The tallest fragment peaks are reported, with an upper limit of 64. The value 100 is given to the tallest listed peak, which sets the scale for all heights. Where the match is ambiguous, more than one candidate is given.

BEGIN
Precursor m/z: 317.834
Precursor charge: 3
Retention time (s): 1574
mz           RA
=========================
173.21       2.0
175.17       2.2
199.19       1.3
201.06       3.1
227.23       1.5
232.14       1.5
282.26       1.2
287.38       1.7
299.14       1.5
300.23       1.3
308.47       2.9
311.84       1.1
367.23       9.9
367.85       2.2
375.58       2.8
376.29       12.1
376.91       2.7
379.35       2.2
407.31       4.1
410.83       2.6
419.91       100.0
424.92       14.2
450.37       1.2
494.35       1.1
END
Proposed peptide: ISEKDFGR
Probability: 99%
Measured neutral mass: 950.480 Da
Residues the ladder does not order: E3-D5, F6-G7
Explained peaks:
* 175.17 = y(1)
* 379.35 = y(3)
* 376.29 = y(6) 2+
* 419.91 = y(7) 2+
* 201.06 = b(2)
* 367.23 = y(6)-H2O 2+
* 410.83 = y(7)-H2O 2+

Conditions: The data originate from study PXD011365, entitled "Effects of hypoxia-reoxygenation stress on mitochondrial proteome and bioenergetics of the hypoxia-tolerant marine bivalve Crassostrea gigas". The sample originates from Magallana gigas. Recorded for this sample: material: gill mitochondria. Cleaved with trypsin. Note that fragmentation was by CID. Fragments were measured at unit resolution, so match them within 0.5 m/z.